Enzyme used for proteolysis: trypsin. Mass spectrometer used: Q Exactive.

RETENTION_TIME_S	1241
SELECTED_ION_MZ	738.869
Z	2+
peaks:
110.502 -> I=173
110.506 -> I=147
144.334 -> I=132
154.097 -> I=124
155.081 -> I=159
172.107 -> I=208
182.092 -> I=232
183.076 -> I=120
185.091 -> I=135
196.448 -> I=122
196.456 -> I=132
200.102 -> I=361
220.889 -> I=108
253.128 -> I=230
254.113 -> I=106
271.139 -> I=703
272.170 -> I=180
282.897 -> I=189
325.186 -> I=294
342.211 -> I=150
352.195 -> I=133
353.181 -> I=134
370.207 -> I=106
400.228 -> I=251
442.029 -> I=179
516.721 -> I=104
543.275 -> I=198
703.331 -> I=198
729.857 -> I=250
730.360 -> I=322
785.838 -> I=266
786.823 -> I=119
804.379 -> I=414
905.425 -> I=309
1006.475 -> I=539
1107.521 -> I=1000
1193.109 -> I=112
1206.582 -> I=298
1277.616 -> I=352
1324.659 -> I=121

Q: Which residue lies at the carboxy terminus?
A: The residue is arginine (R).

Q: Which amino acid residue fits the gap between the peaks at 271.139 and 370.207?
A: A gap of 99.068 fits valine (V), residue mass 99.068.

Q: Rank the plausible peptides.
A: QAAVTTTTTSDQPR [very high]

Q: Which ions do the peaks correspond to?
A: 172.11: a2; 182.09: b2-H2O; 183.08: b2-NH3; 200.10: b2; 253.13: b3-H2O; 254.11: b3-NH3; 271.14: b3; 272.17: y2; 342.21: a4; 352.20: b4-H2O; 353.18: b4-NH3; 370.21: b4; 400.23: y3; 703.33: y6; 729.86: precursor-H2O++; 730.36: precursor-H2O++ 13C; 804.38: y7; 905.43: y8; 1006.48: y9; 1107.52: y10; 1206.58: y11; 1277.62: y12